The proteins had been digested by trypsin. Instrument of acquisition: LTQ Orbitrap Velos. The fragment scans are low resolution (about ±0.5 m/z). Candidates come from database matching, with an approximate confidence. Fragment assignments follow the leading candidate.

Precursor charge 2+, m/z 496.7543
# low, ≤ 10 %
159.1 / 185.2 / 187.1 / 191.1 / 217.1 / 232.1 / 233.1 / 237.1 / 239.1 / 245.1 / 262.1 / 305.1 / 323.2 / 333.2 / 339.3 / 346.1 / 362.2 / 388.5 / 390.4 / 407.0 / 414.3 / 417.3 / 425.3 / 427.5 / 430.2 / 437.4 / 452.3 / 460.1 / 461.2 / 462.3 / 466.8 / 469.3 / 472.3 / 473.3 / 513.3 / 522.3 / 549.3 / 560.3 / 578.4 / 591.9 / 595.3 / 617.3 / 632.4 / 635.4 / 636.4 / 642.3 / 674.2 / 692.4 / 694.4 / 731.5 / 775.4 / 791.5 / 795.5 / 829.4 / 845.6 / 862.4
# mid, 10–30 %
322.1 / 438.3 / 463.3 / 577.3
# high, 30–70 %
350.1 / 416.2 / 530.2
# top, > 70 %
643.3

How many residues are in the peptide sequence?
The peptide has 8 residues.

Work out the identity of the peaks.
416.2 is y4, 530.2 is y5, 643.3 is y6, 829.4 is y7, 350.1 is b2, 463.3 is b3, 577.3 is b4, 674.2 is b5, 322.1 is a2, 549.3 is a4, 159.1 is W immonium, 417.3 is y4 13C, 578.4 is b4 13C

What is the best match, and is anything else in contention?
YWLNPSGR 99%